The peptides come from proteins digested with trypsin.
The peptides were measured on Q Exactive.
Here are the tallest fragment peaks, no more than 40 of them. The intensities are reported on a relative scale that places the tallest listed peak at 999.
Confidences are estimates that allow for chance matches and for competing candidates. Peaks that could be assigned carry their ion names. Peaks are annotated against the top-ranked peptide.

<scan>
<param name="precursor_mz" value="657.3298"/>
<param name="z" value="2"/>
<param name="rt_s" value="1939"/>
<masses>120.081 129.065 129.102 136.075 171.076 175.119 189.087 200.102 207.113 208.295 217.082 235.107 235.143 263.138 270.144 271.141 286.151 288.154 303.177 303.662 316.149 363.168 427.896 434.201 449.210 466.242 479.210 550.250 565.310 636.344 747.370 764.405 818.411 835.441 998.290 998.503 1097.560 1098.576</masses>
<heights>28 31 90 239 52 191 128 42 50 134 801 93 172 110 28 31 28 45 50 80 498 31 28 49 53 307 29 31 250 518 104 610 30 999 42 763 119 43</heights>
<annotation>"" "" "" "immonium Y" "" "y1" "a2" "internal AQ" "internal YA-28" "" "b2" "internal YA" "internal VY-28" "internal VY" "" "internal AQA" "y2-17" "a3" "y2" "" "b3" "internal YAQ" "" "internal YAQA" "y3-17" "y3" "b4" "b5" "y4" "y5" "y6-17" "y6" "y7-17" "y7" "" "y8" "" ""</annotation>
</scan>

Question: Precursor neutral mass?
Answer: The neutral mass is 1312.645 Da, from (m/z − 1.00728) × 2.

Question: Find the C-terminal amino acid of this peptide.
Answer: R, arginine.

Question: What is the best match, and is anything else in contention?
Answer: TDVYAQAVYQR, confident

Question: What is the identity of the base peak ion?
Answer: Peak m/z 835.441 -> y7: the last 7 residues (AQAVYQR), charge 1+.